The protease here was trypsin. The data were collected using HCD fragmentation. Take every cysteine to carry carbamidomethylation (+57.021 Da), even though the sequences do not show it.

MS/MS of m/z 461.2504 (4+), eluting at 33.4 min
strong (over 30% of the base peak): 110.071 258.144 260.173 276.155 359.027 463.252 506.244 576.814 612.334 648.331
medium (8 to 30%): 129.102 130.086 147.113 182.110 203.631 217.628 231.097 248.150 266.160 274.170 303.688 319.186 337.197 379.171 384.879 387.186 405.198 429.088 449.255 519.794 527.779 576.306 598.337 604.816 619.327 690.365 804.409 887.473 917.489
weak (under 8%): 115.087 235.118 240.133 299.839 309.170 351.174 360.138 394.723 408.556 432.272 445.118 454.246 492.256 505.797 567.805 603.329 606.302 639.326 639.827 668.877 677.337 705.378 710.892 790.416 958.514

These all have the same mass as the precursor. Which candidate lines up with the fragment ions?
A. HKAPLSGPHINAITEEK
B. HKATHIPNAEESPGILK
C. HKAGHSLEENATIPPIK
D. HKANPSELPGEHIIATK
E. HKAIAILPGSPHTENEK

A
Counting the matched b and y ions gives 25 for A, 3 for B, 3 for C, 3 for D and 5 for E.

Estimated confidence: 0.99
Labelled peaks: [(147.113, "y1"), (276.155, "y2"), (405.198, "y3"), (506.244, "y4"), (619.327, "y5"), (690.365, "y6"), (804.409, "y7"), (917.489, "y8"), (527.779, "y9^2"), (576.306, "y10^2"), (604.816, "y11^2"), (648.331, "y12^2"), (266.160, "b2"), (337.197, "b3"), (217.628, "b4^2"), (274.170, "b5^2"), (394.723, "b8^2"), (463.252, "b9^2"), (309.170, "b9^3"), (519.794, "b10^2"), (576.814, "b11^2"), (384.879, "b11^3"), (612.334, "b12^2"), (408.556, "b12^3"), (668.877, "b13^2"), (129.102, "y1-H2O"), (130.086, "y1-NH3"), (258.144, "y2-H2O"), (387.186, "y3-H2O"), (639.326, "y12-H2O^2"), (248.150, "b2-H2O"), (319.186, "b3-H2O"), (454.246, "b9-H2O^2"), (567.805, "b11-H2O^2"), (603.329, "b12-H2O^2"), (710.892, "b14-NH3^2"), (231.097, "TE internal"), (235.118, "PH internal"), (360.138, "TEE internal"), (379.171, "SGPH internal"), (110.071, "immonium H"), (639.827, "y12-H2O^2 isotope")]